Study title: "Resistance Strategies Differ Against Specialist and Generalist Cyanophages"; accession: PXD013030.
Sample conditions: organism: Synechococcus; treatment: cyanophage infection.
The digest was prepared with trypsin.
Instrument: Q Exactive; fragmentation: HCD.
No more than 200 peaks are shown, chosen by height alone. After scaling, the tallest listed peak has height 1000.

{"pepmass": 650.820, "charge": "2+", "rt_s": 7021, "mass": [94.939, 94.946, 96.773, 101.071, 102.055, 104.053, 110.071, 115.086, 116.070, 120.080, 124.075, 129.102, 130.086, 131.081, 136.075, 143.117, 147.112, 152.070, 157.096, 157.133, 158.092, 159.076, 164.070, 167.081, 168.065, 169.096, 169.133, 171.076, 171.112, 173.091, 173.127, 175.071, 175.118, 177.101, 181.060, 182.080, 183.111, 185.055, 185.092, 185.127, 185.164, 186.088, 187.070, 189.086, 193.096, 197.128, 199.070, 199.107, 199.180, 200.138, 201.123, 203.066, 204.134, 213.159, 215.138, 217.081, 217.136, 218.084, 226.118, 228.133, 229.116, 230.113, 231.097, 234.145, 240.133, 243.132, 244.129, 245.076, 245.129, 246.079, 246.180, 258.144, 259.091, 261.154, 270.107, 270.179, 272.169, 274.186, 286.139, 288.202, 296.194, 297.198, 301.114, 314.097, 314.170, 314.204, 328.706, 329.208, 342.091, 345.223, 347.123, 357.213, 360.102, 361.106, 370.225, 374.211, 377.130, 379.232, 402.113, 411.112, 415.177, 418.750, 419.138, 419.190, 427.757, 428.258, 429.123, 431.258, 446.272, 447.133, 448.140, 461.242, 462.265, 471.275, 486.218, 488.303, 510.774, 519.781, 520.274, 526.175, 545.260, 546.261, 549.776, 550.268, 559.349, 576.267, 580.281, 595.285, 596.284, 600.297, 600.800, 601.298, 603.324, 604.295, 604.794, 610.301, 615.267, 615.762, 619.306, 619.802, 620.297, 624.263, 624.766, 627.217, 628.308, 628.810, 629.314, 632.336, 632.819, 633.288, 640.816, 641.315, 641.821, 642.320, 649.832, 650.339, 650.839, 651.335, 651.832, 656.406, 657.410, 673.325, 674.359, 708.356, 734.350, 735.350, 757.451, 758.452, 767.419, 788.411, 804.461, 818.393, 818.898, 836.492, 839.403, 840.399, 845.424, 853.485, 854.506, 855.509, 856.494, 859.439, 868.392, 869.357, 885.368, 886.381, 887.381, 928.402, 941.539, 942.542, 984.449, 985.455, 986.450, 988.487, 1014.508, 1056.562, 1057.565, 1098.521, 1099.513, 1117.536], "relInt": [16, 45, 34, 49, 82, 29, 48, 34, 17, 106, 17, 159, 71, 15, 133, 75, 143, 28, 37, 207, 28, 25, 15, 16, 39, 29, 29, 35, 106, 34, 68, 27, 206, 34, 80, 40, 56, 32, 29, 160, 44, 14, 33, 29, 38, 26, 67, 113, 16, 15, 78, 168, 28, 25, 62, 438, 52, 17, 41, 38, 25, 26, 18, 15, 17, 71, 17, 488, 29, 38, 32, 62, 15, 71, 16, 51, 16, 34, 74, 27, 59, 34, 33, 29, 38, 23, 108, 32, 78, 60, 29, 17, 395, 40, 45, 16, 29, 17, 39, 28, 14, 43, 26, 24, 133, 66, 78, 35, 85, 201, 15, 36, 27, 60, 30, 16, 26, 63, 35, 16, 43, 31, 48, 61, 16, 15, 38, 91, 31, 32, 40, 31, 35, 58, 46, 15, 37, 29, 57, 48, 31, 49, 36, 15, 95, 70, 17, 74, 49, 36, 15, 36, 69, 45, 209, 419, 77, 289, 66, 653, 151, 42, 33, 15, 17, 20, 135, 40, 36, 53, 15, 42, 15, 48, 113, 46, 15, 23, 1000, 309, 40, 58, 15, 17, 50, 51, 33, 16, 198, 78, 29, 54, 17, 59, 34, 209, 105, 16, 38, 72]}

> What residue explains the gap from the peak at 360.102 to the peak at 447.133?
The spacing comes out at 87.031. That corresponds to serine (S), residue mass 87.032.

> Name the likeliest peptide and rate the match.
1. DEDSPTPLTAVR (99%)

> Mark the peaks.
175.12 -> y1; 274.19 -> y2; 345.22 -> y3; 446.27 -> y4; 559.35 -> y5; 656.41 -> y6; 328.71 -> y6²⁺; 757.45 -> y7; 379.23 -> y7²⁺; 854.51 -> y8; 427.76 -> y8²⁺; 941.54 -> y9; 471.28 -> y9²⁺; 1056.56 -> y10; 245.08 -> b2; 360.10 -> b3; 447.13 -> b4; 158.09 -> y1-NH3; 428.26 -> y4-H2O; 370.23 -> y7-H2O²⁺; 836.49 -> y8-H2O; 418.75 -> y8-H2O²⁺; 462.27 -> y9-H2O²⁺; 519.78 -> y10-H2O²⁺; 520.27 -> y10-NH3²⁺; 342.09 -> b3-H2O; 429.12 -> b4-H2O; 526.18 -> b5-H2O; 627.22 -> b6-H2O; 217.08 -> a2; 419.14 -> a4; 641.82 -> prec-H2O²⁺; 143.12 -> internal-AV-CO; 157.10 -> internal-SP-CO; 167.08 -> internal-SP-H2O; 171.11 -> internal-AV; 173.09 -> internal-TA; 175.07 -> internal-DS-CO; 185.06 -> internal-DS-H2O; 185.09 -> internal-SP; 197.13 -> internal-LT-H2O; 199.11 -> internal-PT; 203.07 -> internal-DS; 215.14 -> internal-LT; 286.14 -> internal-SPT; 102.06 -> immonium E; 218.08 -> a2 iso1; 246.08 -> b2 iso1; 329.21 -> y6²⁺ iso1; 361.11 -> b3 iso1; 448.14 -> b4 iso1; 642.32 -> prec-H2O²⁺ iso1; 657.41 -> y6 iso1; 758.45 -> y7 iso1; 855.51 -> y8 iso1; 942.54 -> y9 iso1; 1057.57 -> y10 iso1

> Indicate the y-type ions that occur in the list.
y1, y2, y3, y4, y5, y6, y7, y8, y9 and y10.

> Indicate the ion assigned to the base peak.
The ion observed at m/z 854.506 is y8. It represents the last 8 residues (PTPLTAVR), charge 1+.